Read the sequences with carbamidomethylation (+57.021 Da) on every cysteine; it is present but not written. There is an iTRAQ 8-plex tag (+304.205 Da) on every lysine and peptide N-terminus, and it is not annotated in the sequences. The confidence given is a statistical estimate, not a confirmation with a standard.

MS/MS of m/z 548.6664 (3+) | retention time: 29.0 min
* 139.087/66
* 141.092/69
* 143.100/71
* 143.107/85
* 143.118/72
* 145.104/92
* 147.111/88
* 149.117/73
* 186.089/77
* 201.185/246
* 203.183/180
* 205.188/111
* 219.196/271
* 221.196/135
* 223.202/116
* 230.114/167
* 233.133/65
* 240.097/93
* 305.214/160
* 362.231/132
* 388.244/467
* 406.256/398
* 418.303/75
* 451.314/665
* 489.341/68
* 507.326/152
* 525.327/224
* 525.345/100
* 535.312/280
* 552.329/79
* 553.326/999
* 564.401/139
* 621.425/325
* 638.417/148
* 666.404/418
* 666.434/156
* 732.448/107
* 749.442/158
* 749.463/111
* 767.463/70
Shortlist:
1. TFITQQGIK	0.99
Molecular formula: C61[13C]14H126N18[15N]2O20; Precursor mass error: -5.7 ppm; Bonds covered: 7 of 8; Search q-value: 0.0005; Protein: AP-2 complex subunit mu (AP2M1, A0ABI7Z592); Protein positions: 133-141; Observed mass: 1642.977 Da; Residues whose order the peaks leave open: none
Peak identities: 553.33: b2, 451.31: y1, 666.40: b3, 406.26: b1, 621.43: y3, 535.31: b2-H2O, 525.33: a2, 230.11: internal TQ, 305.21: cleaved tag, 749.44: b4-H2O, 638.42: a3, 564.40: y2, 732.45: y4-NH3, 767.46: b4

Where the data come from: The sample originates from Felis catus. Digestion enzyme: trypsin. Acquisition instrument: TripleTOF 5600.